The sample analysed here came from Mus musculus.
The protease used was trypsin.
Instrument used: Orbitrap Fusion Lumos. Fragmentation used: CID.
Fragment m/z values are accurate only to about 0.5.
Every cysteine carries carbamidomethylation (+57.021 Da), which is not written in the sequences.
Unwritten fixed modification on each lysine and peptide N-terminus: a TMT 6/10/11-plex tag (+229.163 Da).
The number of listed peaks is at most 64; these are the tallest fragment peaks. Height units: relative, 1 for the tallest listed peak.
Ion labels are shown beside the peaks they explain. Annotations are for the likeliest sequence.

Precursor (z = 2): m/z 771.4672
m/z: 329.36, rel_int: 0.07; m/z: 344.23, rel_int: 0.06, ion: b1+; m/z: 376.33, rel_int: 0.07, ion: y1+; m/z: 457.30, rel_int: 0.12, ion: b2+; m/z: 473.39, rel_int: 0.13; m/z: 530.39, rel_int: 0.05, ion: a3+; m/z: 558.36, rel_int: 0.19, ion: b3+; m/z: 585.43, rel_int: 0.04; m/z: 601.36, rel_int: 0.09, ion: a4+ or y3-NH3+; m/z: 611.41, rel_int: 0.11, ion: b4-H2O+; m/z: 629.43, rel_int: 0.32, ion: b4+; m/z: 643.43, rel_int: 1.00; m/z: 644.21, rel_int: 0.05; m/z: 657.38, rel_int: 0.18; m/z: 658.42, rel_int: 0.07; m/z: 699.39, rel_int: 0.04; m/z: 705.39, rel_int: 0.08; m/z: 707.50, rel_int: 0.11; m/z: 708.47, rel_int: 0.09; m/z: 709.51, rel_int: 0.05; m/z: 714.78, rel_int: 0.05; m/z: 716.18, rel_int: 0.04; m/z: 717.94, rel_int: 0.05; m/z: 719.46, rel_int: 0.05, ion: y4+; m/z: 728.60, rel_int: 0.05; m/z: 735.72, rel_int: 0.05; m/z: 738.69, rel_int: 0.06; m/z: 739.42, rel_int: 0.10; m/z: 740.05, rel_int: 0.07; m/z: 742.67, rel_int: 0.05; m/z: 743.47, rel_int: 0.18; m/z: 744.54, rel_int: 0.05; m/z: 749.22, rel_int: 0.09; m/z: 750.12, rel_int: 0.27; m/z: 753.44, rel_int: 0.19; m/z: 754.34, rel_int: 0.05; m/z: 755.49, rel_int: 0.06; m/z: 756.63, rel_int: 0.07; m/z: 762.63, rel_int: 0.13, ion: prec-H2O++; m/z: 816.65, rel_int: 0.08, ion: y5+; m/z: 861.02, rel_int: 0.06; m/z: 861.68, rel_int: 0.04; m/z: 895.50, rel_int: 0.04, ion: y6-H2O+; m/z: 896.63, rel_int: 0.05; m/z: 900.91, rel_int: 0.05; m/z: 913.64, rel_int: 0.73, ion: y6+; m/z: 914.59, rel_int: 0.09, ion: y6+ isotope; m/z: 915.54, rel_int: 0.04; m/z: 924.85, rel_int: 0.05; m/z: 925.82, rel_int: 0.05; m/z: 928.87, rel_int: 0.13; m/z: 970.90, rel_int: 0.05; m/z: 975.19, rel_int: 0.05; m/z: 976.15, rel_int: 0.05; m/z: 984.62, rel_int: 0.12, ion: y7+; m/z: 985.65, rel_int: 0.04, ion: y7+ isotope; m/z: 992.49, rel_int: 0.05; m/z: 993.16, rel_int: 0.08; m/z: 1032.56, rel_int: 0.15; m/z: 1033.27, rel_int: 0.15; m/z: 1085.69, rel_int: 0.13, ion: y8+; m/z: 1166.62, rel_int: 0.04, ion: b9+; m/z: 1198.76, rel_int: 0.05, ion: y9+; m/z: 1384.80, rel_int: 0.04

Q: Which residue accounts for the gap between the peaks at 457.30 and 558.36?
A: The gap amounts to 101.06; the matching residue is threonine (T) at residue mass 101.05.

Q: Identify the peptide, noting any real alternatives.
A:
1) NLTAPPTLEK (high)

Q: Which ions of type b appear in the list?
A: b1, b2, b3, b4 and b9.

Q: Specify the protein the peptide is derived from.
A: Pleckstrin homology domain-containing family A member 2 (Plekha2, Q9ERS5), residues 131 to 140.